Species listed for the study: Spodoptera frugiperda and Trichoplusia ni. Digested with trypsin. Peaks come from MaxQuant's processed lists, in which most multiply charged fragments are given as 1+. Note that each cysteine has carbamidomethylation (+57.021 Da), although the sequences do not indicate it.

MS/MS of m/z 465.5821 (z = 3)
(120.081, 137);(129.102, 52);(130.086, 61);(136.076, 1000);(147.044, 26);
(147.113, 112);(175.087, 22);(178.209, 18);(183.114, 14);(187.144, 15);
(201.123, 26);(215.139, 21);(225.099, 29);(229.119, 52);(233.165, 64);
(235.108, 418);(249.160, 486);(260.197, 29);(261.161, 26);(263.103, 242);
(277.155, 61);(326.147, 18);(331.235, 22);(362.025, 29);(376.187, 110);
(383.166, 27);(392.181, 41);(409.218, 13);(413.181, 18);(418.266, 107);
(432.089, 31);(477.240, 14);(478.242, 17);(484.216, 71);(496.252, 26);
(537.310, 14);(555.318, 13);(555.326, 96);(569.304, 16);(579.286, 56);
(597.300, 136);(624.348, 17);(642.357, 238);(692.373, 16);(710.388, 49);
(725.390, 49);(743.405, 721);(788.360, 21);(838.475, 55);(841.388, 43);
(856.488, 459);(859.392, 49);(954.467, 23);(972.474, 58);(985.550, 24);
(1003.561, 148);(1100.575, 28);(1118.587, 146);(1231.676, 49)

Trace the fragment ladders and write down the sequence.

The precursor at m/z 465.5821 with charge 3+ has a neutral mass of 1393.724 Da.

From a start of water plus a proton (19.018), the y ions read from the C-terminal end:
y1 147.113: +128.095 = K
y2 260.197: +113.084 = L/I
y3 331.235: +71.038 = A
y4 418.266: +87.031 = S
y5 555.326: +137.060 = H
y6 642.357: +87.031 = S
y7 743.405: +101.048 = T
y8 856.488: +113.083 = L/I
y9 1003.561: +147.073 = F
y10 1118.587: +115.026 = D
y11 1231.676: +113.089 = L/I
Final y -> MH+: 163.06 = Y

b ions in order from the N-terminus, measured from a proton (1.007):
b2 277.155: +276.148 = perhaps L/I + Y (order unknown)
b3 392.181: +115.026 = D

The spectrum is assigned to YLDFLTSHSAIK, calculated mass 1393.724 Da. The steps do not tell L from I, so the letters chosen there are not shown by the ladders.

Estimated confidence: 0.99
Marked peaks: {"136.076": "imm. Y", "743.405": "y_7", "249.160": "a_2", "856.488": "y_8", "235.108": "DF-CO internal", "263.103": "DF internal", "642.357": "y_6", "1003.561": "y_9", "1118.587": "y_10", "120.081": "imm. F", "147.113": "y_1", "376.187": "LDF internal", "418.266": "y_4", "555.326": "y_5", "233.165": "FL-CO internal", "277.155": "b_2", "130.086": "y_1-NH3", "838.475": "y_8-H2O", "229.119": "LD internal", "129.102": "y_1-H2O", "725.390": "y_7-H2O", "1231.676": "y_11", "392.181": "b_3", "260.197": "y_2", "225.099": "SH internal", "1100.575": "y_10-H2O", "383.166": "SHSA internal", "201.123": "y_4-NH3 2+", "261.161": "FL internal", "985.550": "y_9-H2O", "331.235": "y_3", "215.139": "LT internal", "326.147": "TSH internal", "413.181": "TSHS internal", "624.348": "y_6-H2O", "187.144": "LT-CO internal", "537.310": "y_5-H2O", "409.218": "HSAI internal"}